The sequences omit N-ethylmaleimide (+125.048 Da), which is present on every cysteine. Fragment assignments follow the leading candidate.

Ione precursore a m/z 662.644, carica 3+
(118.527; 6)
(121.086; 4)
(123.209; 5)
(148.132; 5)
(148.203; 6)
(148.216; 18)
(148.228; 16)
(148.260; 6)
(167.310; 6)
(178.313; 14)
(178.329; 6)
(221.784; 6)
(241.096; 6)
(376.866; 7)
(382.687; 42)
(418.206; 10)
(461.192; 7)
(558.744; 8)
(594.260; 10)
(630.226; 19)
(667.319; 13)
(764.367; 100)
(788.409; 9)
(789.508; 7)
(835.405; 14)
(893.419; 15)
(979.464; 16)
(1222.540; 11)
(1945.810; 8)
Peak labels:
m/z 667.319: y6
m/z 764.367: y7
m/z 382.687: y7 2+
m/z 835.405: y8
m/z 418.206: y8 2+
m/z 979.464: y10
m/z 893.419: b9
m/z 1222.540: b13
Peptide call: GPRPNQDGANGSAPSNGYAR (strong)
Modifications: none | Chemical formula: C80H124N30O30 | Matched intensity: 55% | Backbone bonds with an ion: 5 of 19 | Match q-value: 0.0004 | Neutral mass: 1984.910 Da | Stretches of unproven order: G1-A9, G11-S12, S15-R20

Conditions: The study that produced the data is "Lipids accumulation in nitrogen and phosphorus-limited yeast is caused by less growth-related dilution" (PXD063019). The study's record names Yarrowia lipolytica and Rhodotorula toruloides. Sample details: strain: IFO0880; material: cells; method: label-free data-dependent acquisition, Orbitrap Fusion Lumos. Cleavage enzyme: trypsin. Fragmentation: HCD.